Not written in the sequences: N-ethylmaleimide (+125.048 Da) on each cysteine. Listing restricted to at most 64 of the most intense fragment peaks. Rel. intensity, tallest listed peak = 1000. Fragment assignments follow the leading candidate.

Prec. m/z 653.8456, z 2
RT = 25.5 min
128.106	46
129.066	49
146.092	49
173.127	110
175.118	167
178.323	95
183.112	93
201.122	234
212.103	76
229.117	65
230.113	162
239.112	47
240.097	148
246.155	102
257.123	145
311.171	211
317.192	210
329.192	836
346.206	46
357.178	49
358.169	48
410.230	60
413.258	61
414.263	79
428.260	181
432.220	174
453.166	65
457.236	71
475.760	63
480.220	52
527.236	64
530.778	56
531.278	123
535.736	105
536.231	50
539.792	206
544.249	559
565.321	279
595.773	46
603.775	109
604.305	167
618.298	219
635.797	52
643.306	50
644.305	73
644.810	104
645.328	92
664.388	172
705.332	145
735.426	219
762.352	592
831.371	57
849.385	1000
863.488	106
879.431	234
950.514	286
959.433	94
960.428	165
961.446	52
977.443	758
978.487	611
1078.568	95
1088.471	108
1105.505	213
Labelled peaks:
- 175.118: y1 +R
- 329.192: y3 +PG
- 428.260: y4 +V
- 565.321: y5 +H
- 664.388: y6 +V
- 735.426: y7 +A
- 863.488: y8 +Q
- 950.514: y9 +S
- 475.760: y9^2
- 1078.568: y10 +Q
- 539.792: y10^2
- 604.305: y11^2 +E
- 229.117: b2 +VE
- 357.178: b3 +Q
- 643.306: b6 +SQA
- 879.431: b8 +VH
- 978.487: b9 +V
- 530.778: y10-H2O^2
- 531.278: y10-NH3^2
- 201.122: a2
- 645.328: parent-NH3^2
Top hit: VEQSQAVHVPGR (99%)
Modified residues: none; Calculated mass: 1305.6789 Da; Error: -1.8 ppm; Bonds covered: 10 of 11; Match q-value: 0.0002; Residues the ladder does not order: P10-G11
Probably co-isolated: VTQQSGSWDAAR, 2+, precursor 653.31. Ions: y2 246.155, y3 317.192, y4 432.220, b4 457.236, y5 618.298, y6 705.332, y7 762.352, y8 849.385, y9 977.443, y10 1105.505

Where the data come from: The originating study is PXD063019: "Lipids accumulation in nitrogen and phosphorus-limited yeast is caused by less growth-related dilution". Species in the dataset: Yarrowia lipolytica and Rhodotorula toruloides. Cryomilled cells lysed in SDS, reduced, NEM-alkylated, methanol-chloroform precipitated, UPS2 spiked, LysC/trypsin digested, medium-pH reverse-phase fractionated into 24 fractions; label-free DDA on nLC-1200 with Orbitrap Fusion Lumos, 90-min gradient. Sample conditions: strain: IFO0880; material: cells; method: label-free data-dependent acquisition, Orbitrap Fusion Lumos. The protein sample was treated with trypsin for digestion. The spectra were recorded with HCD fragmentation.